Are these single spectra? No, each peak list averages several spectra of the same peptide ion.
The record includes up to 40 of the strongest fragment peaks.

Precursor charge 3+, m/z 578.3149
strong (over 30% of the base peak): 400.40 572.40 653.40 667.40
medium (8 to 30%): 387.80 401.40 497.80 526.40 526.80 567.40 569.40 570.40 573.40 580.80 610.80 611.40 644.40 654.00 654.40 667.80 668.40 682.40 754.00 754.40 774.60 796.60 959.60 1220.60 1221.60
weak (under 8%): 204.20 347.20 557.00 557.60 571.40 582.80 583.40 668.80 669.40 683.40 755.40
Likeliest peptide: ILGLGDLGGYGM[Oxidation]GIPVGK - 0.99
Formula: C78H129N19O23S
Theoretical neutral mass: 1731.9229 Da
Backbone bonds with an ion: 10 of 17
Peak assignments: y2 = 204.20, y4 = 400.40, y6 = 570.40, y8 = 774.60, y8 2+ = 387.80, y10 2+ = 497.80, y11 2+ = 526.40, y16 2+ = 754.00, b6 = 569.40, b7 = 682.40, b9 = 796.60, b10 = 959.60, b13 = 1220.60, b13 2+ = 610.80, b14 2+ = 667.40, p-H2O 3+ = 572.40, y4 isotope = 401.40, y6 isotope = 571.40, b13 isotope = 1221.60

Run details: The specimen is from Danio rerio. Tandem mass spectra were obtained by CID. Fragments were measured at unit resolution, so match them within 0.5 m/z.